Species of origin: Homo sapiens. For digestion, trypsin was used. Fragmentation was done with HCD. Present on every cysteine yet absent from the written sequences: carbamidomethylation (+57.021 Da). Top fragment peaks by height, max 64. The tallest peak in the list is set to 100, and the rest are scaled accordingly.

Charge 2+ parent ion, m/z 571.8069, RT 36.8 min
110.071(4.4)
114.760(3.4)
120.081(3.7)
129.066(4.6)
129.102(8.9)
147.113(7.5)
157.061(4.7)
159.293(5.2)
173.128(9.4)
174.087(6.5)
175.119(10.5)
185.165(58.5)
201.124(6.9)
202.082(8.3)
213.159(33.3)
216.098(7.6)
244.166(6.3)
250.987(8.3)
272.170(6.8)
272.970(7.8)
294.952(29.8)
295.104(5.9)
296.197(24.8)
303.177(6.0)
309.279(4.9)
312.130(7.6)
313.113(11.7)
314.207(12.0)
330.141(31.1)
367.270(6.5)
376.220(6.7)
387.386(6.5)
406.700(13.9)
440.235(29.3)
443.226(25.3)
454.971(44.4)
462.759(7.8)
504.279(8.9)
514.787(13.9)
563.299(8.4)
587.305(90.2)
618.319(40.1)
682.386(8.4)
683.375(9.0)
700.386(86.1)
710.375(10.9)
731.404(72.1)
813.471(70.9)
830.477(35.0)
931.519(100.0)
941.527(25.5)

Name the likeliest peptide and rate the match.
NSQLIFHQR
Conf.: high

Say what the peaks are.
587.31 (y4); 700.39 (y5); 813.47 (y6); 330.14 (b3); 440.24 (y3); 941.53 (y7); 443.23 (b4); 514.79 (y8++); 313.11 (b3-NH3); 175.12 (y1); 563.30 (precursor-NH3++); 202.08 (b2); 462.76 (y7-NH3++); 312.13 (b3-H2O); 216.10 (int. SQ); 174.09 (a2); 303.18 (y2); 110.07 (imm(H)); 120.08 (imm(F))